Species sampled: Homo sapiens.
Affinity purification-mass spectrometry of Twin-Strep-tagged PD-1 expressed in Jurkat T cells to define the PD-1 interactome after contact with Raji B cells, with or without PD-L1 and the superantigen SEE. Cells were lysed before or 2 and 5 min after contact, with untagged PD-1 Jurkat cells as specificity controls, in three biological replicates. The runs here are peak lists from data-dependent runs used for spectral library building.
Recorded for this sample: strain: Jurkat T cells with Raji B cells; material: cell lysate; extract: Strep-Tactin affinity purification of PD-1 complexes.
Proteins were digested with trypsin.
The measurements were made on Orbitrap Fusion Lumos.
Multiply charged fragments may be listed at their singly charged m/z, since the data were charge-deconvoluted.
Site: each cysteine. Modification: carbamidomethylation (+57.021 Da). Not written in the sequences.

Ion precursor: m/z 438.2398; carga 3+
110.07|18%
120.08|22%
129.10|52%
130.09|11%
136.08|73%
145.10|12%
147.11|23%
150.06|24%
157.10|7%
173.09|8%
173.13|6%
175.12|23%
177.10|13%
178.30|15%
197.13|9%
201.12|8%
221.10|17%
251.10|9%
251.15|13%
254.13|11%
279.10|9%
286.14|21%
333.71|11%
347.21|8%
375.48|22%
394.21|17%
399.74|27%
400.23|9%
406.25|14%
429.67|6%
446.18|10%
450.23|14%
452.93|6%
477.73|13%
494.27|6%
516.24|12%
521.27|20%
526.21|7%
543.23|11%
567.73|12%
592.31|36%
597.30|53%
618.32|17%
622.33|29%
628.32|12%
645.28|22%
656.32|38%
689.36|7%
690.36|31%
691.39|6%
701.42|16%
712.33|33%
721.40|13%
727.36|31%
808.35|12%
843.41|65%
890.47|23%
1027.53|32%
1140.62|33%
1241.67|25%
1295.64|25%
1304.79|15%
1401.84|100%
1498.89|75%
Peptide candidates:
1. ATLHAQVADMKK, 0.99
Error: +0.5 ppm; Bonds covered: 10 of 11; Protein match: Myosin-9 (MYH9, P35579); Species: Homo sapiens; Measured neutral mass: 1311.698 Da; Termini: one end was not made by the enzyme; Order taken from the database: M10-K11
Assigned peaks:
110.07,imm. H
129.10,y1-H2O+
130.09,y1-NH3+
145.10,a2+
147.11,y1+
173.09,b2+
286.14,int(VAD)
406.25,y3+
494.27,b5+
521.27,y4+
592.31,y5+
622.33,b6+
691.39,y6+
721.40,b7+
890.47,y8+
1027.53,y9+
1140.62,y10+
1241.67,y11+